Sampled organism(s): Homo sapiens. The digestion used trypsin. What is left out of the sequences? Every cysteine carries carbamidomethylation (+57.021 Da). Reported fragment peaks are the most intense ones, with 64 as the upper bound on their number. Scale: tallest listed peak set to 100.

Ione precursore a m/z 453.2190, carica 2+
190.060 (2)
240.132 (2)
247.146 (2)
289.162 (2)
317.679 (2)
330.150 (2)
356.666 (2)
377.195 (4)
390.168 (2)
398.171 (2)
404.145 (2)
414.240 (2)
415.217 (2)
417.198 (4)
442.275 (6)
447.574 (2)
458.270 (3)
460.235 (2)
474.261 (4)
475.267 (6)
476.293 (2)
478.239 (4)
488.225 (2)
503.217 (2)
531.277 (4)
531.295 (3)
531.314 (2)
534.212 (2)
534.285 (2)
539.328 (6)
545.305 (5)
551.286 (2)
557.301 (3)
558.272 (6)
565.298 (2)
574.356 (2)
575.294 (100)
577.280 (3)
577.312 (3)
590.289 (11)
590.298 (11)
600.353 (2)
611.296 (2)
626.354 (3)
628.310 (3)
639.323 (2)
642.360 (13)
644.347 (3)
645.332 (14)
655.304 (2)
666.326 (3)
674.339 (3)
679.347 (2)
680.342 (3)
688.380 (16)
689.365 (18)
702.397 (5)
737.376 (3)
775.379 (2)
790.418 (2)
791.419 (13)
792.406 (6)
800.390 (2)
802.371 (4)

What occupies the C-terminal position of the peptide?
Arginine, symbol R.

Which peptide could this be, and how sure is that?
  GCIPTMAR, probability 98%

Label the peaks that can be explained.
330.150 internal PTM, 377.195 y3, 460.235 y4-H2O, 478.239 y4, 558.272 y5-NH3, 575.294 y5, 688.380 y6